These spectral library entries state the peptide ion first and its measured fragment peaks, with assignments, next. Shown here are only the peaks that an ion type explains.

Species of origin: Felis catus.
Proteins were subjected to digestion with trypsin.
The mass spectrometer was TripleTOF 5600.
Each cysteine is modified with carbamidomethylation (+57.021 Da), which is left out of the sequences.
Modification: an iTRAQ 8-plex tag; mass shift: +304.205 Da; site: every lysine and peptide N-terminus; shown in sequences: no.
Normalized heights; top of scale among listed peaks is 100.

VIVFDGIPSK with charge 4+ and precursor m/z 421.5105
286.142	4	DGI internal
305.212	12	intact tag
320.125	22	FDG internal
376.289	10	a1
404.277	100	b1
419.194	4	VFDG internal
451.314	46	y1
517.362	53	b2
538.356	21	y2
588.432	3	a3
616.435	16	b3
617.391	5	y3-H2O
635.403	26	y3
878.530	3	b5
935.553	3	b6
Estimated probability: 99%

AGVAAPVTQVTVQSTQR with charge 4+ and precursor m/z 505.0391
169.133	30	PV-CO internal
175.118	26	y1
197.126	17	PV internal
230.113	17	TQ internal
286.154	10	y2-NH3
298.173	8	PVT internal
303.178	6	y2
305.209	13	intact tag
376.245	50	b1
404.226	7	y3
426.233	11	PVTQ internal
433.267	100	b2
491.257	23	y4
532.337	46	b3
603.374	43	b4
619.324	29	y5
674.418	33	b5
802.409	9	y7-NH3
819.425	21	y7
918.513	9	y8
1046.541	9	y9
Estimated probability: 99%

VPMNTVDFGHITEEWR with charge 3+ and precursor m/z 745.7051
158.094	9	y1-NH3
175.121	26	y1
305.210	25	intact tag
342.158	8	FGH internal
361.202	40	y2
376.289	14	a1
404.279	100	b1
457.185	10	DFGH internal
632.386	8	b3
720.320	29	y5
833.410	22	y6
916.423	8	y15(2+)
970.490	7	y7
1027.484	14	y8
1174.564	22	y9
1289.600	11	y10
1388.641	9	y11
Estimated probability: 99%

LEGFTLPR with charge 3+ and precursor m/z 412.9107
102.056	23	imm. E
112.087	7	imm. R-NH3
158.092	21	y1-NH3
169.062	8	EG-H2O internal
175.118	60	y1
177.100	34	GF-CO internal
187.072	5	EG internal
187.143	30	TL-CO internal
197.127	6	TL-H2O internal
205.096	15	GF internal
215.139	9	TL internal
231.112	9	FT-H2O internal
249.122	7	FT internal
254.160	7	y2-H2O
255.146	99	y2-NH3
272.172	89	y2
288.134	18	GFT-H2O internal
305.211	33	intact tag
306.144	16	GFT internal
368.227	7	y3-NH3
385.252	40	y3
390.299	21	a1
418.293	94	b1
486.301	100	y4
519.337	6	a2
547.343	12	b2
604.357	27	b3
633.362	14	y5
672.380	9	y6-H2O
690.398	34	y6
801.432	10	y7-H2O
819.429	10	y7
Estimated probability: 99%